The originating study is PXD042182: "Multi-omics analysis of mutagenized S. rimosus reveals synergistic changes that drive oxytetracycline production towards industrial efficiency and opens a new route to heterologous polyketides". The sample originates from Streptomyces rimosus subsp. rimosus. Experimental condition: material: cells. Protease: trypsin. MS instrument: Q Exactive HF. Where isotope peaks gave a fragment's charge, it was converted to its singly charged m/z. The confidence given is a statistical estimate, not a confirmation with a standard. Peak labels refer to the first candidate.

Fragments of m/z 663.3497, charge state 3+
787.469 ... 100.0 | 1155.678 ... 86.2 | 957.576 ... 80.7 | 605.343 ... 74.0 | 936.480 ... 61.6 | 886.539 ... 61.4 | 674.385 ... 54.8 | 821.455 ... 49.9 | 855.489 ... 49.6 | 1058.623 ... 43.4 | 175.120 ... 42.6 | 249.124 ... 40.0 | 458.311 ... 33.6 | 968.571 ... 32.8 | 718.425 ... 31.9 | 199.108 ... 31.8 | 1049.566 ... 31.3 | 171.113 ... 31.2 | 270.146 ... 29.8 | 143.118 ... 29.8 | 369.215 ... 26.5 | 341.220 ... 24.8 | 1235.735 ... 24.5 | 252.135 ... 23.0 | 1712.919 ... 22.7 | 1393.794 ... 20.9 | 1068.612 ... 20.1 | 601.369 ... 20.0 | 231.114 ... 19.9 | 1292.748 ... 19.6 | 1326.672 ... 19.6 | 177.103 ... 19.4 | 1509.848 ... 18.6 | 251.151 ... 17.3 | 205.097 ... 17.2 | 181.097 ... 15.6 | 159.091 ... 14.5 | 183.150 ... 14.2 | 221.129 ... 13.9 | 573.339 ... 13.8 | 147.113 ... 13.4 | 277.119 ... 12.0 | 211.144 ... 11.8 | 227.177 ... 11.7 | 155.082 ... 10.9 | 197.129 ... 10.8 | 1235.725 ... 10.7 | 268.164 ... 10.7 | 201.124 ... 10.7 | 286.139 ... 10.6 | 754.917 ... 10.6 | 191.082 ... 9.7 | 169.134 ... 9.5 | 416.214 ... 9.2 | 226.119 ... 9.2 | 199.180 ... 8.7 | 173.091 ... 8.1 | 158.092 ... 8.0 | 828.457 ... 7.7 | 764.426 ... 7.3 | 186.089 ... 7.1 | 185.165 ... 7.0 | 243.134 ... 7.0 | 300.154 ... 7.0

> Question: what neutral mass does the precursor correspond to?
1987.027 Da; that is (m/z − 1.00728) times 3.

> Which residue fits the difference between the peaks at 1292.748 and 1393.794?
The residue mass of threonine (T) is 101.048, which matches the gap of 101.046.

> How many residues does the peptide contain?
Number of residues: 19.

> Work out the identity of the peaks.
{"y1": 175.120, "y5": 605.343, "y6": 718.425, "y7": 855.489, "y8": 968.571, "y11": 1235.725, "y12": 1292.748, "y13": 1393.794, "y14^2+": 754.917, "y15^2+": 828.457, "y16": 1712.919, "y1-NH3": 158.092, "internal PGL": 268.164}

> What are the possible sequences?
AGFGFDTGPGLLHLPAVYR
P(correct): 0.99

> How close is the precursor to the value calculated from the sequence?
Computed m/z 663.3511, giving -2.2 ppm error.